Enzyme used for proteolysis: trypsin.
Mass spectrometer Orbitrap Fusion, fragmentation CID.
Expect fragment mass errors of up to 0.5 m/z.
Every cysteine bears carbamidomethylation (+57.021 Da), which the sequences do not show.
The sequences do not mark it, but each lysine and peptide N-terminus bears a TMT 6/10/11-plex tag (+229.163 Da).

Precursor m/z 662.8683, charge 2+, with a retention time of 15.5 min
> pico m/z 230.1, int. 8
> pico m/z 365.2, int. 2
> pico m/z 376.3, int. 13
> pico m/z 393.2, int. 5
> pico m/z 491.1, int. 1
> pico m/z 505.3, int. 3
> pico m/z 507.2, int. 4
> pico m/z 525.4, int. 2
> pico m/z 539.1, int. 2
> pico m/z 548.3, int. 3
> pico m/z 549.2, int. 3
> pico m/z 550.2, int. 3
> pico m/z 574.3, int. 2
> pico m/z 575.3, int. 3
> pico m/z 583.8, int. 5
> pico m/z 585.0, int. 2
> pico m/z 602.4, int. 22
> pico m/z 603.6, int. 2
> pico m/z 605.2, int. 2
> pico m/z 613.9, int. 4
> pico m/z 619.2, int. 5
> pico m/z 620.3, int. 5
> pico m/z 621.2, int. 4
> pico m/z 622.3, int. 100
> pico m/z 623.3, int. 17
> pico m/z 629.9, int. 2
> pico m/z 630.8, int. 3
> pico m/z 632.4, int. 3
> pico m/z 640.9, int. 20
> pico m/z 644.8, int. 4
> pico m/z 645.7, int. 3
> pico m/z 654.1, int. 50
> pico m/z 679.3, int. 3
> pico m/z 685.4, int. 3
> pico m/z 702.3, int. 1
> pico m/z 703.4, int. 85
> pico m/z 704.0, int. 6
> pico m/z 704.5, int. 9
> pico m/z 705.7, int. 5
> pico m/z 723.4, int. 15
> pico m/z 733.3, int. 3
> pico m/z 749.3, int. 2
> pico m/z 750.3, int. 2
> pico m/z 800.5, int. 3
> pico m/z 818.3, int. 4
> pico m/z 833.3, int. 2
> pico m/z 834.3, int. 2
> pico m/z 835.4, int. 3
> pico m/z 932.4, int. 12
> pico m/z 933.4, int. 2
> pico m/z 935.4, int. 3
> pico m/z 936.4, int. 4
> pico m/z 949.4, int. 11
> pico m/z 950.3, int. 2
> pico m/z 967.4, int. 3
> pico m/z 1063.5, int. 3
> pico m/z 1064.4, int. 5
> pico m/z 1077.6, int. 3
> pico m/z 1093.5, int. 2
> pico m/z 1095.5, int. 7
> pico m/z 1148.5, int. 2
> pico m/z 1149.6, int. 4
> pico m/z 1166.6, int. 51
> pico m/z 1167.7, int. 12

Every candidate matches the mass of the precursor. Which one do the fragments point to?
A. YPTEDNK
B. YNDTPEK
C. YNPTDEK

(B)

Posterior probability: 99%
Fragment matches:
376.3 → y1
505.3 → y2
602.4 → y3
703.4 → y4
818.3 → y5
932.4 → y6
393.2 → b1
507.2 → b2
622.3 → b3
723.4 → b4
949.4 → b6
685.4 → y4-H2O
800.5 → y5-H2O
605.2 → b3-NH3
365.2 → a1
654.1 → precursor-H2O^2
623.3 → b3 iso1
933.4 → y6 iso1
950.3 → b6 iso1